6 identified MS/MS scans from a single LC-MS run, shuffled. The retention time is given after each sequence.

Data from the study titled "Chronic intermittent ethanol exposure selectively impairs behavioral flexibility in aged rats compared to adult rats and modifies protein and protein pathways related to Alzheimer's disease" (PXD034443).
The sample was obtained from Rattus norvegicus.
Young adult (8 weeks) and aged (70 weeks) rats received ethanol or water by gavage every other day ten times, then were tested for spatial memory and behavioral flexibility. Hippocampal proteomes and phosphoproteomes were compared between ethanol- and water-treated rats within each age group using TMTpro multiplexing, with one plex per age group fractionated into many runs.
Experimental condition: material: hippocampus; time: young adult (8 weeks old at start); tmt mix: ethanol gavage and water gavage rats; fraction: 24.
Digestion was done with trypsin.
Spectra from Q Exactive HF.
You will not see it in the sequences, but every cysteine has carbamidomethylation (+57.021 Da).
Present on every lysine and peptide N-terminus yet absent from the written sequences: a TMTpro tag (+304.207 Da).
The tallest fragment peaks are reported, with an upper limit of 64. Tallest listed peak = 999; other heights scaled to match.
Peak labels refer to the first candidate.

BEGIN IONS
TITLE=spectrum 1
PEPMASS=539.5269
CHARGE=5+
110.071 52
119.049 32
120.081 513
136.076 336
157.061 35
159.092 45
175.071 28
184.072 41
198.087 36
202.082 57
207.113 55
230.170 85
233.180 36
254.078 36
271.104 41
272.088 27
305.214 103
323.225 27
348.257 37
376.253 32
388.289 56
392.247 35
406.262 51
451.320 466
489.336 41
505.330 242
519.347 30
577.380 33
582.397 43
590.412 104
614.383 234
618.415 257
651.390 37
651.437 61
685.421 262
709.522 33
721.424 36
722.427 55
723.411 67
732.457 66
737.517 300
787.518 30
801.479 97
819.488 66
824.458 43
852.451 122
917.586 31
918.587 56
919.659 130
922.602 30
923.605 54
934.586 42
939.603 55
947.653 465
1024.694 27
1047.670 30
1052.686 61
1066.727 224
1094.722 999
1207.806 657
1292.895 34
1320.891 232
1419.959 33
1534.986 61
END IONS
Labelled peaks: 451.320 = y(1) +K, 614.383 = y(2) +Y, 685.421 = y(3) +A, 737.517 = b(1) +K, 947.653 = b(3) +PL, 1094.722 = b(4) +F, 1207.806 = b(5) +I, 1320.891 = b(6) +I, 1419.959 = b(7) +V, 1534.986 = b(8) +D, 709.522 = a(1), 919.659 = a(3), 1066.727 = a(4), 1292.895 = a(6), 157.061 = SS-18 internal, 175.071 = SS internal, 184.072 = SN-18 internal, 202.082 = SN internal, 120.081 = immonium F, 136.076 = immonium Y, 305.214 = tag ion
Proposed peptide: KPLFIIVDSSNSVAYK - 0.99
Retention time: 82.0 min

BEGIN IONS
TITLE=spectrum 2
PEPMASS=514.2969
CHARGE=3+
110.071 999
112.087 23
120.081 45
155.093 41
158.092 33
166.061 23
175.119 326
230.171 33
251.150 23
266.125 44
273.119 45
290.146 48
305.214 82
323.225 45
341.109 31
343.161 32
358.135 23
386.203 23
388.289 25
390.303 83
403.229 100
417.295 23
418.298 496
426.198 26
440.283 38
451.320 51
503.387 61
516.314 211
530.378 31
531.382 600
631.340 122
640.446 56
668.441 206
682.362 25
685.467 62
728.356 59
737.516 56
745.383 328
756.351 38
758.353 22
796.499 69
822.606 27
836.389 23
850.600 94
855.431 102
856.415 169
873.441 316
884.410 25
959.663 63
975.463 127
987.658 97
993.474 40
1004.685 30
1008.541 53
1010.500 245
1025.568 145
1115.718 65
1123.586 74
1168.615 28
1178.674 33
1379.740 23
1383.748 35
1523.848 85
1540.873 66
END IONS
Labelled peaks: 175.119 = y(1) +R, 290.146 = y(2) +D, 403.229 = y(3) +I, 516.314 = y(4) +I, 631.340 = y(5) +D, 745.383 = y(6) +N, 873.441 = y(7) +Q, 1010.500 = y(8) +H, 1123.586 = y(9) +I, 418.298 = b(1) +L, 531.382 = b(2) +I, 668.441 = b(3) +H, 796.499 = b(4) +Q, 1025.568 = b(6) +ND, 158.092 = y(1)-17, 273.119 = y(2)-17, 386.203 = y(3)-17, 728.356 = y(6)-17, 855.431 = y(7)-18, 856.415 = y(7)-17, 993.474 = y(8)-17, 1008.541 = b(6)-17, 390.303 = a(1), 503.387 = a(2), 640.446 = a(3), 1540.873 = parent, 251.150 = IH internal, 266.125 = HQ internal, 343.161 = NDI internal, 358.135 = QND internal, 110.071 = immonium H, 112.087 = immonium R-17, 305.214 = tag ion
Proposed peptide: LIHQNDIIDR - 0.99
Retention time: 44.6 min

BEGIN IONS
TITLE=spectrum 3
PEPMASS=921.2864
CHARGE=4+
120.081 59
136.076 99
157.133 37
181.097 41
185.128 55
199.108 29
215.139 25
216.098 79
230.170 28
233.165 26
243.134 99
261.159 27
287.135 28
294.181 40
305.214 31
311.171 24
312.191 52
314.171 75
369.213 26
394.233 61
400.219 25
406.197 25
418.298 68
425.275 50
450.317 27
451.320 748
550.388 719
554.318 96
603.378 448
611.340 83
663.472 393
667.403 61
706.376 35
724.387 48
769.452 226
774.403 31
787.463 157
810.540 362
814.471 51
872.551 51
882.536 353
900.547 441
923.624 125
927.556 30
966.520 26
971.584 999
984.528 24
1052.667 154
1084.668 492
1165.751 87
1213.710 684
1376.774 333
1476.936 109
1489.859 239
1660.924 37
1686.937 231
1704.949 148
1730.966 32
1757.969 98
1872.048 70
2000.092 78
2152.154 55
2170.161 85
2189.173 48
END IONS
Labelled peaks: 451.320 = y(1) +K, 550.388 = y(2) +V, 663.472 = y(3) +L, 810.540 = y(4) +F, 923.624 = y(5) +L, 1052.667 = y(6) +E, 1165.751 = y(7) +I, 1476.936 = y(10) +PTL, 418.298 = b(1) +I, 603.378 = b(3) +GQ, 787.463 = b(5) +PS, 900.547 = b(6) +I, 971.584 = b(7) +A, 1084.668 = b(8) +L, 1213.710 = b(9) +E, 1376.774 = b(10) +Y, 1489.859 = b(11) +I, 1704.949 = b(13) +NT, 769.452 = b(5)-18, 882.536 = b(6)-18, 1686.937 = b(13)-18, 1757.969 = b(14)-18, 1872.048 = b(15)-17, 2000.092 = b(16)-18, 2189.173 = b(18)-17, 872.551 = a(6), 157.133 = IA-28 internal, 181.097 = TP-18 internal, 185.128 = IA internal, 199.108 = TP internal, 215.139 = TL internal, 216.098 = NT internal, 233.165 = LF-28 internal, 243.134 = LE internal, 261.159 = LF internal, 287.135 = NTA internal, 294.181 = PTL-18 internal, 312.191 = PTL internal, 314.171 = ALE internal, 369.213 = PSIA internal, 400.219 = INTA internal, 406.197 = LEY internal, 425.275 = PTLI internal, 554.318 = PTLIE internal, 611.340 = PSIALE internal, 667.403 = PTLIEL internal, 120.081 = immonium F, 136.076 = immonium Y, 305.214 = tag ion
Proposed peptide: IGQPSIALEYINTAIESTPTLIELFLVK - 0.99
Retention time: 108.8 min

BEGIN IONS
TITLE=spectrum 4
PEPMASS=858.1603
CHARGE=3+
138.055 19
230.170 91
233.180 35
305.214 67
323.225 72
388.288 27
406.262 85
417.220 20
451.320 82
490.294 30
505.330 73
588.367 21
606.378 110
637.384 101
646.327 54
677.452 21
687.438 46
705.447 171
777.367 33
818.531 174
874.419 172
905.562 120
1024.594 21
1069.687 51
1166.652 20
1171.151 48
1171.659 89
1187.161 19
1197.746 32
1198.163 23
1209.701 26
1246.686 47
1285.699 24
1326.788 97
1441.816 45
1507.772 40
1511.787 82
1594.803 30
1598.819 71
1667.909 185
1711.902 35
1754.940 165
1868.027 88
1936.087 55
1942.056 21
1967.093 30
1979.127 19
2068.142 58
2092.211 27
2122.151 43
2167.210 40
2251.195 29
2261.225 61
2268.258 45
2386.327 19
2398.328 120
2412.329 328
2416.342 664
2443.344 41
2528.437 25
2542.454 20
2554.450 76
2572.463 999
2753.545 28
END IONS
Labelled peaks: 451.320 = y(1) +K, 637.384 = y(3) +GE, 1069.687 = y(4) +K, 1197.746 = y(5) +Q, 1326.788 = y(6) +E, 1441.816 = y(7) +D, 1667.909 = y(9) +PE, 1754.940 = y(10) +S, 1868.027 = y(11) +I, 1967.093 = y(12) +V, 2068.142 = y(13) +T, 2167.210 = y(14) +V, 406.262 = b(1) +T, 505.330 = b(2) +V, 606.378 = b(3) +T, 705.447 = b(4) +V, 818.531 = b(5) +I, 905.562 = b(6) +S, 1246.686 = b(9) +PED, 1936.087 = b(12) +EQK, 2122.151 = b(14) +GE, 588.367 = b(3)-18, 687.438 = b(4)-18, 677.452 = a(4), 2572.463 = parent, 305.214 = tag ion
Proposed peptide: TVTVISPEDEQKGEK - 0.99
Retention time: 51.4 min

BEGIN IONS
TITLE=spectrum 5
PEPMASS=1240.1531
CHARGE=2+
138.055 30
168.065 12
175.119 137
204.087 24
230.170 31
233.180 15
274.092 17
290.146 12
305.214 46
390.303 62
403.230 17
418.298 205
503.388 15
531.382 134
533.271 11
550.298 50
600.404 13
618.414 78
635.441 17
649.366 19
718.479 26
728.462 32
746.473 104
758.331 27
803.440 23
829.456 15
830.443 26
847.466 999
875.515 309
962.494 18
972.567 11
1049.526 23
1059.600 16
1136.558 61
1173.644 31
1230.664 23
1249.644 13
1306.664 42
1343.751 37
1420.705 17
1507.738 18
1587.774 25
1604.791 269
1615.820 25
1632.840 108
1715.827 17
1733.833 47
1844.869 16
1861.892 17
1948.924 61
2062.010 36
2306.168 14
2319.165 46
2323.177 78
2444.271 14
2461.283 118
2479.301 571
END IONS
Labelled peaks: 175.119 = y(1) +R, 290.146 = y(2) +D, 403.230 = y(3) +L, 550.298 = y(4) +F, 649.366 = y(5) +V, 847.466 = y(7) +PT, 962.494 = y(8) +D, 1049.526 = y(9) +S, 1136.558 = y(10) +S, 1249.644 = y(11) +I, 1306.664 = y(12) +G, 1420.705 = y(13) +N, 1507.738 = y(14) +S, 1604.791 = y(15) +P, 1733.833 = y(16) +E, 1861.892 = y(17) +Q, 1948.924 = y(18) +S, 2062.010 = y(19) +L, 418.298 = b(1) +L, 531.382 = b(2) +L, 618.414 = b(3) +S, 746.473 = b(4) +Q, 875.515 = b(5) +E, 972.567 = b(6) +P, 1059.600 = b(7) +S, 1173.644 = b(8) +N, 1230.664 = b(9) +G, 1343.751 = b(10) +I, 1632.840 = b(13) +SSD, 533.271 = y(4)-17, 829.456 = y(7)-18, 830.443 = y(7)-17, 1587.774 = y(15)-17, 1715.827 = y(16)-18, 1844.869 = y(17)-17, 600.404 = b(3)-18, 728.462 = b(4)-18, 1615.820 = b(13)-17, 390.303 = a(1), 503.388 = a(2), 718.479 = a(4), 2479.301 = parent, 305.214 = tag ion
Proposed peptide: LLSQEPSNGISSDPTVFLDR - 0.99
Retention time: 87.3 min

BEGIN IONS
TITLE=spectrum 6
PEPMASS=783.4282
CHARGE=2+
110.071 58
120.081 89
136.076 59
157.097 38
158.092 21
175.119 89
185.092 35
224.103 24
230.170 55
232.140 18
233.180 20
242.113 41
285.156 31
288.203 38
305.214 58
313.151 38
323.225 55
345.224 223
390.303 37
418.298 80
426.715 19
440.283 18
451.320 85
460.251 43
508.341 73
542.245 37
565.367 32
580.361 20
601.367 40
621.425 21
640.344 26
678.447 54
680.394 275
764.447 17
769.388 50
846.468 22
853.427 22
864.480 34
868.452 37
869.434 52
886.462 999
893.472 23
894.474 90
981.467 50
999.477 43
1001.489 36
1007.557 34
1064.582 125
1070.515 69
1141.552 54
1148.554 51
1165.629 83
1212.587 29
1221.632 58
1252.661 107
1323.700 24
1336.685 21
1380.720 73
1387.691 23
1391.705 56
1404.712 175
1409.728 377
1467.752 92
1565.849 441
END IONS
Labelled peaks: 175.119 = y(1) +R, 232.140 = y(2) +G, 345.224 = y(3) +I, 460.251 = y(4) +D, 886.462 = y(8), 1001.489 = y(9) +D, 1148.554 = y(10) +F, 418.298 = b(1) +L, 565.367 = b(2) +F, 680.394 = b(3) +D, 864.480 = b(5) +PS, 1221.632 = b(8) +LED, 158.092 = y(1)-17, 868.452 = y(8)-18, 869.434 = y(8)-17, 846.468 = b(5)-18, 390.303 = a(1), 1565.849 = parent, 157.097 = PS-28 internal, 185.092 = PS internal, 542.245 = PSLED internal, 120.081 = immonium F, 305.214 = tag ion
Proposed peptide: LFDPSLEDIGR - 0.99
Retention time: 83.9 min